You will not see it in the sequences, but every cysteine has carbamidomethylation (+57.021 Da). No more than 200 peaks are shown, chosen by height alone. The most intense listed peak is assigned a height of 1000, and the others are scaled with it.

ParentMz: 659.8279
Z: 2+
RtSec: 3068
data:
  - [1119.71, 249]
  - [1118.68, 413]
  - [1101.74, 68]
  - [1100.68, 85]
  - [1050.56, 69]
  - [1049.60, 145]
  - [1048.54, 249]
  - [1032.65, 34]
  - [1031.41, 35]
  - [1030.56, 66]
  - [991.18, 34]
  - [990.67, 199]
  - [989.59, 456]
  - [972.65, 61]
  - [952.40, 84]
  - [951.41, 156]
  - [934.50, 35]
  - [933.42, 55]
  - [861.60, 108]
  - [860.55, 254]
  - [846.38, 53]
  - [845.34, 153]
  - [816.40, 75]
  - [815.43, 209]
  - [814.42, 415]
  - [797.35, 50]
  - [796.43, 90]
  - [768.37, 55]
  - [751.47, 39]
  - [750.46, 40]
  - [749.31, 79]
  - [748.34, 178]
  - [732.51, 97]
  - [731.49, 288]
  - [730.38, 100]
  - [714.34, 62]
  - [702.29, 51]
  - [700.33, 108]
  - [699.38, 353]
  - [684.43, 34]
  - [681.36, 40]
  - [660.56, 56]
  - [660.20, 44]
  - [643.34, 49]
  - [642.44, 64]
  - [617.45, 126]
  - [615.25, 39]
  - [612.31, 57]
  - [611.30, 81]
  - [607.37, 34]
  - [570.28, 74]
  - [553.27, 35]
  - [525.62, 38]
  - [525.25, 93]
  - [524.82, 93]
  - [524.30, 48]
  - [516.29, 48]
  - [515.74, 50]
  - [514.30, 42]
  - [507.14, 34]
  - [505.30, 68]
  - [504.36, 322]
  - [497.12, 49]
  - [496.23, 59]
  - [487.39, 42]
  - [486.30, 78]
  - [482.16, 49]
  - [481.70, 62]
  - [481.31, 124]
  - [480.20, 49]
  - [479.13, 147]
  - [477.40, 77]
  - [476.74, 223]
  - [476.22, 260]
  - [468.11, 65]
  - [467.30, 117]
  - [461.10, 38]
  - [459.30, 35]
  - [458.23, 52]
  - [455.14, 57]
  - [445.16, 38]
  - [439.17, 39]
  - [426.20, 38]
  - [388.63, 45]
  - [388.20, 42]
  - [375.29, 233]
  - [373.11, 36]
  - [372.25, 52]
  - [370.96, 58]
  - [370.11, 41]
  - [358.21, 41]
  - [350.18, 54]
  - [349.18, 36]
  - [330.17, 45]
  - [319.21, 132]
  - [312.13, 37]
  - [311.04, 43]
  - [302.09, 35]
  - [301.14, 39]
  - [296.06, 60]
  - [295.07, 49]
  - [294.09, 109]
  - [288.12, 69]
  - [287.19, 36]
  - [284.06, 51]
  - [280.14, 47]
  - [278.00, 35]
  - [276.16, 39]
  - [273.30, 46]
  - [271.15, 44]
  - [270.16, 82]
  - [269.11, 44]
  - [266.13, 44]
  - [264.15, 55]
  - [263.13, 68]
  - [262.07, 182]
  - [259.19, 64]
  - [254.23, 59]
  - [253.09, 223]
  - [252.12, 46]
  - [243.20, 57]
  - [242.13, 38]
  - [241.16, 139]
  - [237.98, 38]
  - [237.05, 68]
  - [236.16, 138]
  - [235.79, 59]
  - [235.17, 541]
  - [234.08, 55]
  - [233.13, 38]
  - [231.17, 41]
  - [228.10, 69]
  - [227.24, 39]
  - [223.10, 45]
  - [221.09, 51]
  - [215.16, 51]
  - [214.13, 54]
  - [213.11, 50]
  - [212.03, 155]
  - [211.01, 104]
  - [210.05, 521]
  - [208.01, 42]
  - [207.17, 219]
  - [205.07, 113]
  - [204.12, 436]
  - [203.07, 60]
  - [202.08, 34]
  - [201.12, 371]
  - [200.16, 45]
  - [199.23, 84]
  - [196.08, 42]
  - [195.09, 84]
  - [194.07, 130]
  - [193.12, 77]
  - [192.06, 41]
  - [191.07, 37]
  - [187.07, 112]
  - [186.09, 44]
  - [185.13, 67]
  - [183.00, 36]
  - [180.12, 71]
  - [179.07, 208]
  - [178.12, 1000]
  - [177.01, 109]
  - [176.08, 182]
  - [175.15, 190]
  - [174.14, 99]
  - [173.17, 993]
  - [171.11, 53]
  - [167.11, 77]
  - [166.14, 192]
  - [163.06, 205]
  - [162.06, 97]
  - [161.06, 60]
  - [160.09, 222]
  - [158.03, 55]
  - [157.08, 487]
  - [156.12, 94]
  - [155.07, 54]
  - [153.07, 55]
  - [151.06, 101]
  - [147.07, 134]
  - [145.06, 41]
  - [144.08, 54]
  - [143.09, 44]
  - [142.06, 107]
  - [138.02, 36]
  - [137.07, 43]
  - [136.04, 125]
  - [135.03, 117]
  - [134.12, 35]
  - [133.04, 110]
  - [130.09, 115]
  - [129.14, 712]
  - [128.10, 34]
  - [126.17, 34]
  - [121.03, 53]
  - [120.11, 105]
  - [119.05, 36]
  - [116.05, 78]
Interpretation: SLEEENIESLR
Reliability: secure
Modifications: none
Calculated mass: 1317.6412 Da
Intensity explained: 21%
Bond coverage: 8 of 10
Precursor neutral mass: 1317.641 Da
Order not shown by the fragments: S1-L2, S9-L10
Peaks accounted for:
173.17 → a2
175.15 → y1
201.12 → b2
330.17 → b3
375.29 → y3
504.36 → y4
505.30 → y4 isotope
570.28 → b5-H2O
617.45 → y5
702.29 → b6
731.49 → y6
732.51 → y6 isotope
860.55 → y7
861.60 → y7 isotope
989.59 → y8
990.67 → y8 isotope
1118.68 → y9
1119.71 → y9 isotope

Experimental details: The digest was prepared with trypsin. These are HCD spectra. Fragment masses are of low resolution, good to about 0.5 m/z.